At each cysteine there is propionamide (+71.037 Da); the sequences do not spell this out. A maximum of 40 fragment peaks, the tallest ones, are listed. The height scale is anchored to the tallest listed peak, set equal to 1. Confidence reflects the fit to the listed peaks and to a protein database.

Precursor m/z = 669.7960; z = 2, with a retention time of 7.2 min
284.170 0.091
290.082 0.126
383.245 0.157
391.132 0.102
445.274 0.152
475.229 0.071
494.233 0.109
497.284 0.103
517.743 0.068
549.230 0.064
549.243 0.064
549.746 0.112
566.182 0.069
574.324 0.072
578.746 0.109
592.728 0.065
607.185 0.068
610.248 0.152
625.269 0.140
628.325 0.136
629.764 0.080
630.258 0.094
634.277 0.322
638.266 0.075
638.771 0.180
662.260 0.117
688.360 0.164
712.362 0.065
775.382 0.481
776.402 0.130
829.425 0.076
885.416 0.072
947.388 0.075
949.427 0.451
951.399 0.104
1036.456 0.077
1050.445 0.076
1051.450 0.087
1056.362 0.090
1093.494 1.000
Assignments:
  445.27 y4
  475.23 y8^2
  574.32 y5
  625.27 y11-H2O^2
  634.28 y11^2
  688.36 y6
  775.38 y7
  949.43 y8
  1036.46 y9
  1093.49 y10
Assignment: ACGSCSNENALK - 99%
Modifications: only the fixed ones | Elemental formula: C51H87N17O21S2 | Bond coverage: 8 of 11 | Peptide ends: one end was not made by the enzyme | Residues the ladder does not order: N9-K12

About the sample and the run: Biological source: Homo sapiens. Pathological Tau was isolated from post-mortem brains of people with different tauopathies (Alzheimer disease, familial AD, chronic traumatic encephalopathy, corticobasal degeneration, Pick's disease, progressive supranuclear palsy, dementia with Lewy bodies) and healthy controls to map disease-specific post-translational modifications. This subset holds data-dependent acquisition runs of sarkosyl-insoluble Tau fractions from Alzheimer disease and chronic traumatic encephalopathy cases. Sample conditions: material: cerebral cortex; clinical group: chronic traumatic encephalopathy; extract: sarkosyl-insoluble fraction. Cleavage enzyme: trypsin. MS instrument: timsTOF Pro.